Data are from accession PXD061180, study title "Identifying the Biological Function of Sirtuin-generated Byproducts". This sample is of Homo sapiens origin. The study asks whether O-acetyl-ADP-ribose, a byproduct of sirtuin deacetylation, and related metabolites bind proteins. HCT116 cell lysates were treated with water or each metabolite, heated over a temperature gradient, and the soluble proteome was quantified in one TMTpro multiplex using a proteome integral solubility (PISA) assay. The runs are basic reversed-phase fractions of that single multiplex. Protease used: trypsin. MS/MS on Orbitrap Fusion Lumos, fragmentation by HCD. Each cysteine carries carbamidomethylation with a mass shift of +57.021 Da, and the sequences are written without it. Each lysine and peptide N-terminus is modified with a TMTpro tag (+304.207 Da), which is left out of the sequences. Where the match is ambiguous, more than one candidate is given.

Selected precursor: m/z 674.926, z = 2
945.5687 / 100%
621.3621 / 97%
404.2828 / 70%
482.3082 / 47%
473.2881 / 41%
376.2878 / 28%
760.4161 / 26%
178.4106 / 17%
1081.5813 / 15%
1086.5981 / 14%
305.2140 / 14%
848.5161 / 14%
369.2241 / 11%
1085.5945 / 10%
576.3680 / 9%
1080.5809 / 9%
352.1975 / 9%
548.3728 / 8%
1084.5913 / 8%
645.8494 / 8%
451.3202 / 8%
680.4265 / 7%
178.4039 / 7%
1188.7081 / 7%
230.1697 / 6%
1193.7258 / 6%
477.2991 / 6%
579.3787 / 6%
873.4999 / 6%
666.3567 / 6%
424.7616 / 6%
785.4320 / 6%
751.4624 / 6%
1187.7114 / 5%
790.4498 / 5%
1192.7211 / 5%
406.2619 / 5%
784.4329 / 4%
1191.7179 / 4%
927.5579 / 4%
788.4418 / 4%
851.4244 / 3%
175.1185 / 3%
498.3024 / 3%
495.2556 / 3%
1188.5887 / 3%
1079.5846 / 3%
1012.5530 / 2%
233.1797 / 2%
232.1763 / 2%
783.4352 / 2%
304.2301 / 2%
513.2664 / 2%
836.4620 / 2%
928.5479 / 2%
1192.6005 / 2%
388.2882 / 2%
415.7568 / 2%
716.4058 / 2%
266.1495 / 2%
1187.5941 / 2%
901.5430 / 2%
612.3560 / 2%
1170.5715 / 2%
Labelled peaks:
y1+	451.3202
y2+	579.3787
y3+	680.4265
y4+	751.4624
y5+	848.5161
y5++	424.7616
y6+	945.5687
y6++	473.2881
b1+	404.2828
y5-H2O++	415.7568
y6-H2O+	927.5579
y6-NH3+	928.5479
a1+	376.2878
internal PPA	266.1495
internal PPATQ	495.2556
intact tag	305.2140
Possible identities:
1. VPPATQK, almost certain, 99%
Modifications: only the fixed ones
Elemental formula: C49[13C]14H107N11[15N]4O16
Calculated monoisotopic mass: 1347.8371 Da
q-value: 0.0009
Neutral mass: 1347.837 Da